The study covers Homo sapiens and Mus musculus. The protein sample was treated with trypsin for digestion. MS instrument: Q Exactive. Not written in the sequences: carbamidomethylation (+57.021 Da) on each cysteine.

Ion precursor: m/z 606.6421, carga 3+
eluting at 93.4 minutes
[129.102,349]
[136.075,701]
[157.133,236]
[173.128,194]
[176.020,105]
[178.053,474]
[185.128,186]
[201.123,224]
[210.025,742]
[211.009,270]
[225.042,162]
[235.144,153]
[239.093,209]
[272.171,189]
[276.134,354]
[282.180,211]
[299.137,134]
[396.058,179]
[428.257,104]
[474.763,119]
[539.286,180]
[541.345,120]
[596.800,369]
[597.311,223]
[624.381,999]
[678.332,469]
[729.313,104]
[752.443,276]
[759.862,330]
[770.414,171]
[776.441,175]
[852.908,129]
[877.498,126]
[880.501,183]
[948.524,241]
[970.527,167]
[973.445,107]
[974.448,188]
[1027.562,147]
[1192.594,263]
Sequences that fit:
1. ISVYYN(deam)EATGGKYVPR: 99%
PTMs: deamidation on N6
Formula: C83H124N20O26
Monoisotopic mass: 1816.8996 Da
Mass error: +2.7 ppm
Matched intensity: 37%
Bond coverage: 9 of 15
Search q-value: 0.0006
Observed mass: 1816.904 Da
Peak annotations: y2 (272.171) | y7 (776.441) | y9 (948.524) | y9++ (474.763) | y10++ (539.286) | y11 (1192.594) | y11++ (596.800) | y12++ (678.332) | y13++ (759.862) | y15++ (852.908) | b2 (201.123) | b3-H2O (282.180) | a2 (173.128) | immonium Y (136.075)